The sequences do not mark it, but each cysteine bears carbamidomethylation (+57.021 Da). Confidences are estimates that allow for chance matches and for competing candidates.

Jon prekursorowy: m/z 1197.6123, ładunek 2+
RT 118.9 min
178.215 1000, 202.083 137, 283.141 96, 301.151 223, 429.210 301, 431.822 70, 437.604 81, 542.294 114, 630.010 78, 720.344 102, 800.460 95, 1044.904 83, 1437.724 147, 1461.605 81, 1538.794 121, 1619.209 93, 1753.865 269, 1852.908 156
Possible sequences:
1) NSVQIVSQTSSSTFQYTYLLK, 90%
Molecular formula: C107H168N26O36; Theoretical neutral mass: 2393.2115 Da; Measured neutral mass: 2393.210 Da
Marked peaks:
178.215 1000 = ?, 202.083 137 = b2+, 283.141 96 = b3-H2O+, 301.151 223 = b3+, 429.210 301 = b4+, 431.822 70 = ?, 437.604 81 = ?, 542.294 114 = b5+, 630.010 78 = ?, 720.344 102 = ?, 800.460 95 = y6+, 1044.904 83 = ?, 1437.724 147 = y12+, 1461.605 81 = ?, 1538.794 121 = ?, 1619.209 93 = ?, 1753.865 269 = y15+, 1852.908 156 = ?

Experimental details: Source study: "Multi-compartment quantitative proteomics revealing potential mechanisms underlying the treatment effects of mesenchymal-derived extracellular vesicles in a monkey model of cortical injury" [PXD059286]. The sample derives from Macaca mulatta. Conditions of this sample: material: depleted plasma; health: cortical injury of primary motor cortex; time: 14 days after injury (before second infusion). Digestion enzyme: trypsin. The fragmentation method was HCD, and the measurements were made on Orbitrap Fusion Lumos.